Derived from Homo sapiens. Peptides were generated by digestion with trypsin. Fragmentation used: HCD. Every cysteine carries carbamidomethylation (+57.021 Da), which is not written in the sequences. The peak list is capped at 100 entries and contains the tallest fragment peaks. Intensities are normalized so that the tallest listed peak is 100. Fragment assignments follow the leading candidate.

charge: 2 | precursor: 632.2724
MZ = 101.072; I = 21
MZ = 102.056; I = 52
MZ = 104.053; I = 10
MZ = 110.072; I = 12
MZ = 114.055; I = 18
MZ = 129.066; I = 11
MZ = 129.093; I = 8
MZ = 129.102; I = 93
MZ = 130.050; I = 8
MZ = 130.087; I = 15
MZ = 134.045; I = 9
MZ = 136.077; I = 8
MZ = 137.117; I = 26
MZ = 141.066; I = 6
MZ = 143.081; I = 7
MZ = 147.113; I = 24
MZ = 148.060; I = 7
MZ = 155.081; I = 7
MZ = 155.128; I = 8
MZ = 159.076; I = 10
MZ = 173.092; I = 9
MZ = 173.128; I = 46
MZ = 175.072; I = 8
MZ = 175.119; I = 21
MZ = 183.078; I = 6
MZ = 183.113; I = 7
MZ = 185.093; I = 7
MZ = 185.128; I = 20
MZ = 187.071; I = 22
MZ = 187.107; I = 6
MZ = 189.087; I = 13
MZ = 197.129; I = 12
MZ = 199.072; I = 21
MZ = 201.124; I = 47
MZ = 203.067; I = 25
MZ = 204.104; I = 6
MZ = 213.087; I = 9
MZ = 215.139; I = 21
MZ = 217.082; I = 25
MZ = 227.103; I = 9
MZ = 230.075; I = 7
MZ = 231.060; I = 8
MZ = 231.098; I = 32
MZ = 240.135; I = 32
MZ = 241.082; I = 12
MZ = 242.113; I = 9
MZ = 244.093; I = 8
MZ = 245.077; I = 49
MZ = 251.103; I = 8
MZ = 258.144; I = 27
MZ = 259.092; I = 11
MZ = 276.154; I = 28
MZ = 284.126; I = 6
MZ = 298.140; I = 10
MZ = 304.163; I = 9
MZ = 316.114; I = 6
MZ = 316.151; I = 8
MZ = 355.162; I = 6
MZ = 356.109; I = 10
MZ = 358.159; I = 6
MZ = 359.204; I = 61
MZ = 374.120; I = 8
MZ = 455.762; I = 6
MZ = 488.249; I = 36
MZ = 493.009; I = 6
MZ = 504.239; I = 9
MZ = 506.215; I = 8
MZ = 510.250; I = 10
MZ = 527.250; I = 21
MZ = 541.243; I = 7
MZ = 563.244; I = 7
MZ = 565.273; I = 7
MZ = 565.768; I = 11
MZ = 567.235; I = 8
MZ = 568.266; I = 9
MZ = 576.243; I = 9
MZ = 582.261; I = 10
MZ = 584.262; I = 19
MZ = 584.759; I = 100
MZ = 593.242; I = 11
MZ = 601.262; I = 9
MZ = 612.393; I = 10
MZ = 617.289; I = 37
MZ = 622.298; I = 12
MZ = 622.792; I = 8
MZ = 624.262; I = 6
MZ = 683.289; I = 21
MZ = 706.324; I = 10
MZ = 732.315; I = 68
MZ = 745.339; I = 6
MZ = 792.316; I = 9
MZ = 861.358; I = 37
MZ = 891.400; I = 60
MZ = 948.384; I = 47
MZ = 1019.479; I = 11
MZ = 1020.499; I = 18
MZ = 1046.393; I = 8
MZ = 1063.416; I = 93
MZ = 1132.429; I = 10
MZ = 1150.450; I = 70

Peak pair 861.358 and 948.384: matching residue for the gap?
They sit 87.026 apart, and that matches serine (S) (residue mass 87.032).

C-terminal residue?
R (arginine).

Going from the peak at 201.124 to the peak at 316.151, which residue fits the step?
A residue mass of 115.027, that of aspartate (D), matches the observed gap of 115.027.

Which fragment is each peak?
y1 (175.119), y3 (359.204), y4 (488.249), y5 (617.289), y6 (732.315), y7 (861.358), y8 (948.384), y9 (1063.416), y10 (1150.450), b2 (201.124), b3 (316.151), y9-NH3 (1046.393), y10-H2O (1132.429), b2-H2O (183.113), b3-H2O (298.140), a2 (173.128), internal EN[Deamidated]E-H2O (356.109), internal EN[Deamidated]E (374.120), imm. E (102.056)

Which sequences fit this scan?
1. LSDSEN[Deamidated]EEPSR (confidence 0.99)

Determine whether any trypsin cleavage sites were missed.
Missed cleavages: none.

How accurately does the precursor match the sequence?
Calculation gives m/z 632.2704, hence an error of +3.2 ppm.